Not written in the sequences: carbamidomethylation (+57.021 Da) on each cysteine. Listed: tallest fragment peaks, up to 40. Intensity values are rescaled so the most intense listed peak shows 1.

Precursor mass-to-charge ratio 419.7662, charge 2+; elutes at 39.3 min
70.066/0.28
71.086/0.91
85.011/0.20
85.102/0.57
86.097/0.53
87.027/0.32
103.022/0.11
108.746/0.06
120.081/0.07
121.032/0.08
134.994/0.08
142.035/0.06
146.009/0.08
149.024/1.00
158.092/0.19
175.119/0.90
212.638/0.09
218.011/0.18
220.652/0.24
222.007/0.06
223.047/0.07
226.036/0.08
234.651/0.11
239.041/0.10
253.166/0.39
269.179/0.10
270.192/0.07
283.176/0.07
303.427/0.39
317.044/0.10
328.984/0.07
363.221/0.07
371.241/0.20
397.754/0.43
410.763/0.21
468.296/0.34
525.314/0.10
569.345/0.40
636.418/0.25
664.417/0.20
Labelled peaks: 70.066 (Imm-P) | 86.097 (Imm-L/I) | 158.092 (y1-NH3) | 175.119 (y1) | 234.651 (b4++) | 253.166 (b2-NH3) | 270.192 (b2) | 283.176 (b5++) | 363.221 (y6++) | 371.241 (b3) | 410.763 (p-H2O++) | 468.296 (b4) | 569.345 (y5) | 636.418 (a6) | 664.417 (b6)
Hits: {"IRTPPVR": "98%"}
Share of listed intensity explained: 43%
Cleavages seen: 6 of 6
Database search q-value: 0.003
Protein: 40S ribosomal protein S26 (Dvir\GJ19840, B4LTB2)
Protein's organism: Drosophila virilis
Observed mass: 837.518 Da
Stretches of unproven order: none

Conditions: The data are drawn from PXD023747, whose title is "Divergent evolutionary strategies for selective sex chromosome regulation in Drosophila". Sample species: Drosophila virilis. Experimental condition: treatment: FLAG-only control pull-down; extract: anti-FLAG affinity purification, on-bead tryptic digest. Enzyme: trypsin. Data were collected with HCD fragmentation on Q Exactive HF.